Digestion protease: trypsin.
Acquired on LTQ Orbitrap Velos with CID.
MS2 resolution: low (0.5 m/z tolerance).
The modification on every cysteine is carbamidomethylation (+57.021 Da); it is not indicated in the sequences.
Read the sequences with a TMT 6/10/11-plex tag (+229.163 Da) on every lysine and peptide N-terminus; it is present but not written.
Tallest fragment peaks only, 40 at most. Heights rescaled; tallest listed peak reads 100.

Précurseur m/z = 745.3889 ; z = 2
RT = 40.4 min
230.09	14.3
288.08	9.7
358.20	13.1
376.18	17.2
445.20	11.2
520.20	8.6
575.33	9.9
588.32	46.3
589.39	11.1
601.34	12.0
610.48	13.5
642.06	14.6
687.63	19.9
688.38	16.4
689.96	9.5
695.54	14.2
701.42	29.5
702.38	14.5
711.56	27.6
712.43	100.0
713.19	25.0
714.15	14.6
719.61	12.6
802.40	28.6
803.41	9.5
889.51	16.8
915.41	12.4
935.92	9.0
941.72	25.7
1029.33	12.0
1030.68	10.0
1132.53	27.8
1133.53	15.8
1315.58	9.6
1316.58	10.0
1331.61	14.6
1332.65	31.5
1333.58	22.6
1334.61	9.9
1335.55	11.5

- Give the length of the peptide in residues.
  The peptide is 11 residues long.

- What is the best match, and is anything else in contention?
  QSGWNLNNTAR (0.99)

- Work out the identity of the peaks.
  288.08 y5²⁺ | 358.20 b1 | 445.20 b2 | 575.33 y5 | 688.38 b4 or y6 | 802.40 y7 or b5 | 915.41 b6 | 1132.53 y10 | 1133.53 y10 iso1 | 1315.58 b10

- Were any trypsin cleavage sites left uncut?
  None.

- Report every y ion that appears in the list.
  y5 and y10.